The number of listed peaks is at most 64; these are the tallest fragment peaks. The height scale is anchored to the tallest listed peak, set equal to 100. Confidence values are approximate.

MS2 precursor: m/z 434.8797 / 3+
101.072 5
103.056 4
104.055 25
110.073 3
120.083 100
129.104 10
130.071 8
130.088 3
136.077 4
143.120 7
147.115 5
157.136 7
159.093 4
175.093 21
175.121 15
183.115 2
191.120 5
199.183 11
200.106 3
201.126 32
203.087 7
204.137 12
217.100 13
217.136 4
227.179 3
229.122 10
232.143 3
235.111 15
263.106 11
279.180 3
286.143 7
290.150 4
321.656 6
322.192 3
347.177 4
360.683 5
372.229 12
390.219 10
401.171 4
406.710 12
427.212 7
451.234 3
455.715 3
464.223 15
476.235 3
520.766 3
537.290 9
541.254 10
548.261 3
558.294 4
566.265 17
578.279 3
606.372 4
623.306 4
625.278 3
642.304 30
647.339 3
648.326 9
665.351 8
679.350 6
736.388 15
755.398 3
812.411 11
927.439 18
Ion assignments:
| m/z | ion |
|---|---|
| 175.121 | y1+ +R |
| 290.150 | y2+ +D |
| 427.212 | y3+ +H |
| 541.254 | y4+ +N |
| 642.304 | y5+ +T |
| 321.656 | y5++ |
| 812.411 | y7+ +GI |
| 406.710 | y7++ |
| 927.439 | y8+ +N(deam) |
| 464.223 | y8++ |
| 520.766 | y9++ +I |
| 578.279 | y10++ +D |
| 263.106 | b2+ +FD |
| 625.278 | y5-NH3+ |
| 455.715 | y8-NH3++ |
| 235.111 | a2+ |
| 201.126 | int DI-CO |
| 229.122 | int DI |
| 286.143 | int IN(deam)G |
| 401.171 | int DIN(deam)G |
| 110.073 | imm(H) |
| 120.083 | imm(F) |
Candidates, best first:
#1 FDIN(deam)GITNHDR 0.99
PTMs: deamidation on N4 | Calculated monoisotopic mass: 1301.6000 Da | Error: +13.2 ppm | Matched intensity: 52% | Bonds covered: 9 of 10 | Protein: Replication-associated protein (C122C_0155, A0ABM9V4Y4) | Location: 241-251 | Organism: Leuconostoc gasicomitatum | Neutral mass: 1301.617 Da | Stretches of unproven order: G5-I6

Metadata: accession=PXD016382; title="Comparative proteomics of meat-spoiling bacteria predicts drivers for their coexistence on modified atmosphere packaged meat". Protease: trypsin. Fragmentation was carried out by HCD, with Q Exactive HF-X as the instrument.